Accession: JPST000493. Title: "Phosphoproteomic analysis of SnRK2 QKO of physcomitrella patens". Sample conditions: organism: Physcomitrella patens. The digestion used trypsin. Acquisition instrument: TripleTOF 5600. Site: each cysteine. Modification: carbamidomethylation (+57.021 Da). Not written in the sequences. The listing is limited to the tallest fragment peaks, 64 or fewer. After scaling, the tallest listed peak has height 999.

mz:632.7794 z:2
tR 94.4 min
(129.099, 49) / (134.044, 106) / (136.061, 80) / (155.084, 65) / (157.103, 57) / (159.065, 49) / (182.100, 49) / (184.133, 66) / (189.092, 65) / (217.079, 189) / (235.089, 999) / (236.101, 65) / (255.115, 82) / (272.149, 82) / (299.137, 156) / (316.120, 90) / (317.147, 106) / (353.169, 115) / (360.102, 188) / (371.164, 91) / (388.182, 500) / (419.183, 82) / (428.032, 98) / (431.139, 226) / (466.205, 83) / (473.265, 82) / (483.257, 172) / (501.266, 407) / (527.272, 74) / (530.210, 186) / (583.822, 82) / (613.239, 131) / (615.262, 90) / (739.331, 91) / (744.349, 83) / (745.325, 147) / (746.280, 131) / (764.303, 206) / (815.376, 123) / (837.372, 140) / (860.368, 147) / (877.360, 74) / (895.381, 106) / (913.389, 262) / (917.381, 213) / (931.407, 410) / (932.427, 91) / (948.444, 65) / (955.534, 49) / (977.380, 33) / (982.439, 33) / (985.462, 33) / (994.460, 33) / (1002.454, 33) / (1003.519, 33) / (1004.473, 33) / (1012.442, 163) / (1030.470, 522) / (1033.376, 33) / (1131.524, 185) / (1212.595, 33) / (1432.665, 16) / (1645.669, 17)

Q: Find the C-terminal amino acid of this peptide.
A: Aspartate, i.e. D.

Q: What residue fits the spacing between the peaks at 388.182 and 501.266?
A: The gap is 113.084, which matches leucine or isoleucine (L/I), residue mass 113.084.

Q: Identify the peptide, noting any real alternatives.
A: {"TSQAIDEDAVTD": "near certain, 99%"}

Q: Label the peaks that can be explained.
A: y1 = 134.044, y2 = 235.089, y7 = 764.303, b3 = 317.147, b4 = 388.182, b5 = 501.266, b7 = 745.325, b8 = 860.368, b9 = 931.407, b10 = 1030.470, b11 = 1131.524, y2-18 = 217.079, y7-18 = 746.280, b3-18 = 299.137, b5-18 = 483.257, b9-18 = 913.389, b10-18 = 1012.442, int. DED = 360.102, int. DEDA = 431.139